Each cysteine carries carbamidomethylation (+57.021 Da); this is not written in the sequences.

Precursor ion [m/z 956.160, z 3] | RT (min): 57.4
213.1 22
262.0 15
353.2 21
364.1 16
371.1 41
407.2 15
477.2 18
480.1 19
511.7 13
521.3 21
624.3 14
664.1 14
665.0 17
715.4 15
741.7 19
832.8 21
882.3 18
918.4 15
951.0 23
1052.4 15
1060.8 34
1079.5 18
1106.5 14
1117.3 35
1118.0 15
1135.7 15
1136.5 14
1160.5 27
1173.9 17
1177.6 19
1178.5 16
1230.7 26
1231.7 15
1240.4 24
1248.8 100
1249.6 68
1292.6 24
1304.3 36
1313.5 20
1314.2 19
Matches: {"KIEPELD[Dehydrated]GSAQVTSHDASTNGLINFIK": "possible, 40%", "KIEPELDGS[Dehydrated]AQVTSHDASTNGLINFIK": "unlikely, 30%", "KIEPE[Dehydrated]LDGSAQVTSHDASTNGLINFIK": "unlikely, 5%", "KIEPELDGSAQVT[Dehydrated]SHDASTNGLINFIK": "unlikely, 5%", "other": "unlikely, 20%"}
Protein match: Glucose-6-phosphate isomerase (GPI, P06744)
Observed mass: 2865.458 Da
Assignments (top candidate): b3-H2O (353.2), b3 (371.1), y3 (407.2), y13+++ (477.2), b10++ (511.7), y4 (521.3), y13++ (715.4), y24+++ (832.8), y8 (918.4), b21++ (1060.8), y21++ (1079.5), y10 (1106.5), b22++ (1117.3), y22++ (1135.7), y11-NH3 (1160.5), b23++ (1173.9), y11 (1177.6), y11 iso1 (1178.5), b24++ (1230.7), y24++ (1248.8), y12 (1292.6), b25++ (1304.3), y25++ (1313.5)

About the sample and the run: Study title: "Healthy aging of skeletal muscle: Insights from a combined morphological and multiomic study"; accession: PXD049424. Derived from Homo sapiens. The proteins had been digested by trypsin. Instrument: Orbitrap Fusion Lumos; fragmentation: HCD. The fragment scans are low resolution (about ±0.5 m/z).